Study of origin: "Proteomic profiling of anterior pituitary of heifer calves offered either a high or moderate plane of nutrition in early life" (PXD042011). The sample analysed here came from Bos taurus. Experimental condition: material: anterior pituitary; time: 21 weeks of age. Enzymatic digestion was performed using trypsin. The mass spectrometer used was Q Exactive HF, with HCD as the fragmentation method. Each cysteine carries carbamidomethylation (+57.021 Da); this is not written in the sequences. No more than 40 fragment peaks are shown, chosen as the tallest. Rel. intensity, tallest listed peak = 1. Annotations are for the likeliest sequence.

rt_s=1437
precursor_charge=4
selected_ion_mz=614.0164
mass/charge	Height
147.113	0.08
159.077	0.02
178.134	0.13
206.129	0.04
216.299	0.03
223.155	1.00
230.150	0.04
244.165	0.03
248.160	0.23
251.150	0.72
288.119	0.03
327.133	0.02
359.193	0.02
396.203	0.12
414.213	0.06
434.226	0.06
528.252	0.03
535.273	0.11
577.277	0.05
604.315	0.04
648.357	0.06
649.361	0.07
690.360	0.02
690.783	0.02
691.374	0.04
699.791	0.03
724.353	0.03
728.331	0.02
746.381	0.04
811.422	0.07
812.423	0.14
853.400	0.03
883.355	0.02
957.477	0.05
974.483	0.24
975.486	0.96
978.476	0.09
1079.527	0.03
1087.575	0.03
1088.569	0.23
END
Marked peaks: 147.113: y1, 244.165: y2, 699.791: b12++, 853.400: y7, 724.353: y6, 690.783: b12-H2O++, 883.355: b7
Rank 1: DSREHEEPTTSEMAEETYSPK
Confidence: 90%
PTMs: none | Elemental formula: C100H153N27O43S | Calculated monoisotopic mass: 2452.0336 Da | Share of listed intensity explained: 5% | Cleavages seen: 6 of 20 | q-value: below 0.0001 | Protein match: Insulin-like growth factor-binding protein 5 (IGFBP5, Q05717) | Taxon: Bos taurus | Observed mass: 2452.036 Da